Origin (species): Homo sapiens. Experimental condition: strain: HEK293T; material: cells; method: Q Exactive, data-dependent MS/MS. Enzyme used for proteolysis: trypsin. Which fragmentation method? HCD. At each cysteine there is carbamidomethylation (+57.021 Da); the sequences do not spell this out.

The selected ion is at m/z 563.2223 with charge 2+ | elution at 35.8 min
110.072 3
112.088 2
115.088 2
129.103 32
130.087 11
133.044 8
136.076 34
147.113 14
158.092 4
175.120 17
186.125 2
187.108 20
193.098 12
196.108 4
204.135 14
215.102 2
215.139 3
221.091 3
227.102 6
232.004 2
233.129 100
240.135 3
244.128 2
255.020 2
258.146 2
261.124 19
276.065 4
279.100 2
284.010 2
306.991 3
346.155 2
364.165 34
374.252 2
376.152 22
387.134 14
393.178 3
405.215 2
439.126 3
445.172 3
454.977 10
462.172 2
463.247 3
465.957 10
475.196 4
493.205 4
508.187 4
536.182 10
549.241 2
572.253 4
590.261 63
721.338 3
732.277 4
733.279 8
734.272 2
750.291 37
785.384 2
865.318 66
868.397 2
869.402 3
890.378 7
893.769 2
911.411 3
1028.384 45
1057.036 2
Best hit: PYDCPECGK
Conf.: secure, 99%
Mods: only the fixed ones | Explained intensity: 81% | Cleavages seen: 8 of 8 | Neutral mass: 1124.430 Da | Residues the ladder does not order: none
What each peak is: [(147.113, "y1 +K"), (204.135, "y2 +G"), (364.165, "y3 +C"), (493.205, "y4 +E"), (590.261, "y5 +P"), (750.291, "y6 +C"), (865.318, "y7 +D"), (1028.384, "y8 +Y"), (261.124, "b2 +PY"), (376.152, "b3 +D"), (536.182, "b4 +C"), (129.103, "y1-H2O"), (130.087, "y1-NH3"), (186.125, "y2-H2O"), (187.108, "y2-NH3"), (346.155, "y3-H2O"), (475.196, "y4-H2O"), (572.253, "y5-H2O"), (732.277, "y6-H2O"), (233.129, "a2"), (508.187, "a4"), (227.102, "PE internal"), (276.065, "DC internal"), (279.100, "YD internal"), (387.134, "CPE internal"), (439.126, "YDC internal"), (133.044, "Imm-C(cam)"), (136.076, "Imm-Y")]